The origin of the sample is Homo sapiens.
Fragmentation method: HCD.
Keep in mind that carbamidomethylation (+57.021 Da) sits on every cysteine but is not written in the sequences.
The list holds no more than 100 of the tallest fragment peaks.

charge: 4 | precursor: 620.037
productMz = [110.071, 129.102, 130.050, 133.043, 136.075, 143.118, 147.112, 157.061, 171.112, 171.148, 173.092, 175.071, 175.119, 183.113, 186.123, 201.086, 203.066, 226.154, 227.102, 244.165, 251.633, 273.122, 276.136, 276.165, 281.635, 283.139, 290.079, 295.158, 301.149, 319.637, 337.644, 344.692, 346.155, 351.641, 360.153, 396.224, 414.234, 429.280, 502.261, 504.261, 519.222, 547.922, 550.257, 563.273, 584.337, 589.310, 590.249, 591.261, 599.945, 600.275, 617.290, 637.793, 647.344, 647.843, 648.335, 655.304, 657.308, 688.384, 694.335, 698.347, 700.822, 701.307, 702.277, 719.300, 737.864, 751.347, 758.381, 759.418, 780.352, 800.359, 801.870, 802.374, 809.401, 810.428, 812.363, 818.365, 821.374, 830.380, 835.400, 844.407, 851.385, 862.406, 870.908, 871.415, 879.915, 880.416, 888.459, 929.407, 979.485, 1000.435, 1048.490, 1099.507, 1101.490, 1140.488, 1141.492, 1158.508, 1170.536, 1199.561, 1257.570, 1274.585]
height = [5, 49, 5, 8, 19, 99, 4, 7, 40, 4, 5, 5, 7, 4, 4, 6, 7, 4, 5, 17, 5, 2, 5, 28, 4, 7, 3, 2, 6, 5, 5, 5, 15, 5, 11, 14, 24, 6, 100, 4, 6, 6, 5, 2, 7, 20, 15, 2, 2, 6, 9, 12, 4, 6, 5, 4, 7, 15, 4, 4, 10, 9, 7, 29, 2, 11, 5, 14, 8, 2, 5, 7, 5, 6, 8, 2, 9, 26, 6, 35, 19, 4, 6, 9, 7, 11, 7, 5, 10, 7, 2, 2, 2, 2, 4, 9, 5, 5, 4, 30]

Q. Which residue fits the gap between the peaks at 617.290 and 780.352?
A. Subtraction gives 163.062, which matches the residue mass of tyrosine (Y) (163.063).

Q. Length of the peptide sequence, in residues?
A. Length: 22 residues.

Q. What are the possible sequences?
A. M[Oxidation]KENAEVGTTSNGYKAYDPETR, probability 99%

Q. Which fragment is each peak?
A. 175.12: y1, 276.17: y2, 502.26: y4, 251.63: y4++, 617.29: y5, 780.35: y6, 851.39: y7, 979.49: y8, 1199.56: y10, 657.31: y11++, 700.82: y12++, 751.35: y13++, 801.87: y14++, 830.38: y15++, 879.92: y16++, 276.14: b2, 519.22: b4, 590.25: b5, 719.30: b6, 360.15: b6++, 818.37: b7, 1101.49: b20++, 821.37: y15-H2O++, 870.91: y16-H2O++, 655.30: b6-CH4SO, 702.28: b6-NH3, 351.64: b6-NH3++, 800.36: b7-H2O, 136.08: Y immonium, 802.37: y14++ 13C, 871.42: y16-H2O++ 13C, 880.42: y16++ 13C